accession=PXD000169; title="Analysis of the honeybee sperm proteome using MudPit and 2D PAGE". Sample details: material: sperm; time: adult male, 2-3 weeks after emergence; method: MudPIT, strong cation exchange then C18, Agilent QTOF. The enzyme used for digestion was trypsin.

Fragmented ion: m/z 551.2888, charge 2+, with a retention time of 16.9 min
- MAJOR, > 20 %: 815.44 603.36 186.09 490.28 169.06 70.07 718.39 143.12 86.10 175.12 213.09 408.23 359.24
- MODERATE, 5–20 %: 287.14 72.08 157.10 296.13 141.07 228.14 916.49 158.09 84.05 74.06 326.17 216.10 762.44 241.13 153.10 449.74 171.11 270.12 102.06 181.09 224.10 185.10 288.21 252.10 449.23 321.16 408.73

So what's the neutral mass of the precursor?
First m/z − 1.00728, then × 2: 1100.563 Da.

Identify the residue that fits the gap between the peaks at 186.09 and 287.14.
Measured gap 101.05 versus residue mass 101.05: a match to threonine (T).

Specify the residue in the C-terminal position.
Residue: arginine (R).

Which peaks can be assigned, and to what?
70.07 P immonium
74.06 T immonium
86.10 L/I immonium
158.09 a2
169.06 b2-NH3
175.12 y1
186.09 b2
213.09 PD internal
216.10 NT internal
287.14 b3
288.21 y2
326.17 PDI internal
359.24 y3
408.23 y7^2
449.74 y8-H2O^2
490.28 y4
603.36 y5
718.39 y6
815.44 y7
916.49 y8

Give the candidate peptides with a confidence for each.
ANTPDIMALR
Match confidence: 99%
Competing matches: none close

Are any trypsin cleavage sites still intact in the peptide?
Missed sites: 0.